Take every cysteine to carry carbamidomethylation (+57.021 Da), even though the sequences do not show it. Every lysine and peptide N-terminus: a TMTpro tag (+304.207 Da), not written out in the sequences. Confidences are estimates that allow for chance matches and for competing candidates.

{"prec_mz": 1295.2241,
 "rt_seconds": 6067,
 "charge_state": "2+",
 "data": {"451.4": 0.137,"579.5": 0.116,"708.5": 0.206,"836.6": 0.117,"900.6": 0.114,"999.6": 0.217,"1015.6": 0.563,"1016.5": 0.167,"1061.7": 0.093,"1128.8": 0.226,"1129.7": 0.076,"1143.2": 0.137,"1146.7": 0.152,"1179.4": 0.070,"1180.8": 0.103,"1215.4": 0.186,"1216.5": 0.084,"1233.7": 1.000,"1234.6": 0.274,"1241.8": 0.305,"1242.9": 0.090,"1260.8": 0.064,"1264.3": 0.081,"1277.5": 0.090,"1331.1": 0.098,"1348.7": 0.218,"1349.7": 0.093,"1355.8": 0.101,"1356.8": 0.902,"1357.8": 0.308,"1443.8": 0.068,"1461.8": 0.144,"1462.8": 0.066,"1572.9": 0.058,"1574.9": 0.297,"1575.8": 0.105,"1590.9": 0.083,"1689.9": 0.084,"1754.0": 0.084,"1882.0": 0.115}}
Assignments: 451.4 -> y1+ +K, 579.5 -> y2+ +Q, 708.5 -> y3+ +E, 836.6 -> y4+ +Q, 999.6 -> y5+ +Y, 1146.7 -> y6+ +F, 1233.7 -> y7+ +S, 1348.7 -> y8+ +D, 1461.8 -> y9+ +I, 1574.9 -> y10+ +I, 1689.9 -> y11+ +D, 1061.7 -> y12++ +K, 900.6 -> b2+ +YK, 1015.6 -> b3+ +D, 1128.8 -> b4+ +I, 1241.8 -> b5+ +I, 1356.8 -> b6+ +D, 1590.9 -> b8+ +SF, 1754.0 -> b9+ +Y, 1882.0 -> b10+ +Q, 1572.9 -> b8-H2O+, 1016.5 -> b3+ M+1, 1234.6 -> y7+ M+1, 1242.9 -> b5+ M+1, 1349.7 -> y8+ M+1, 1357.8 -> b6+ M+1, 1462.8 -> y9+ M+1, 1575.8 -> y10+ M+1
Peptide: YKDIIDSFYQEQK - high
PTMs: only the fixed ones; Chemical formula: C101[13C]21H188N20[15N]6O34; Intensity explained: 85%; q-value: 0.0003; Protein's organism: Rattus norvegicus; Residues whose order the peaks leave open: none

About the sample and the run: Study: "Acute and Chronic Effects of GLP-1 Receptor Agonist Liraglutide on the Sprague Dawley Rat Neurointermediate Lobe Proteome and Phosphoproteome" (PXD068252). organism=Rattus norvegicus. Conditions of this sample: material: neurointermediate lobe of pituitary; strain: Sprague Dawley; fraction: 12. The digestion used trypsin. Instrument: Orbitrap Fusion Lumos, CID. MS2 resolution: low (0.5 m/z tolerance).